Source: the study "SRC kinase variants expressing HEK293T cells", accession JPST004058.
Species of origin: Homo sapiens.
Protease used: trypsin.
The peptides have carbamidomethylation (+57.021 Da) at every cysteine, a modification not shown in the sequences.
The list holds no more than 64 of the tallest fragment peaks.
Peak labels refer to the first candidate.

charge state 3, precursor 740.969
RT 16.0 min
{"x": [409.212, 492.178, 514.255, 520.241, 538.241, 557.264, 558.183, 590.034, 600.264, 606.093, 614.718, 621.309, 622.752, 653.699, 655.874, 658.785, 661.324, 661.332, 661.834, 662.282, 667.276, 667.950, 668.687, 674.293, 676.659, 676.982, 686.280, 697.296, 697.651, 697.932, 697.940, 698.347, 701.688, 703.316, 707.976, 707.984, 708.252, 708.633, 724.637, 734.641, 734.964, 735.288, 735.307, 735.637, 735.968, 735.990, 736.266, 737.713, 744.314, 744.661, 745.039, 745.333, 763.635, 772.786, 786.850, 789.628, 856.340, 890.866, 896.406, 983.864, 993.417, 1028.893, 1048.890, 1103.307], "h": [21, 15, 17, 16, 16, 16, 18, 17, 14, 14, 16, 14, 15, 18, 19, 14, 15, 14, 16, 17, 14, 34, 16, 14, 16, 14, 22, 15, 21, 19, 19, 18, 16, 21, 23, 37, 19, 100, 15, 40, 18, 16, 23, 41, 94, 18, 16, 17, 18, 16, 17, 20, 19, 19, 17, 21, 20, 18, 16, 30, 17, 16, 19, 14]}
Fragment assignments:
  614.72 b11++
  622.75 b12-H3PO4++
  661.33 y11++
  661.83 y11++ iso1
  707.98 precursor-H3PO4+++
  734.64 precursor-H2O+++
  734.96 precursor-NH3+++
  736.27 b13++
  1028.89 b18-NH3++
Peptide: MS(+79.97)HSSSSDTDINEIHTNHK selected as M+1 (10%); or MSHS(+79.97)SSSDTDINEIHTNHK selected as M+1 (10%); or MSHSS(+79.97)SSDTDINEIHTNHK selected as M+1 (5%)
Positional isomers that this scan does not fully resolve.
Precursor neutral mass: 2219.885 Da (M+1 peak)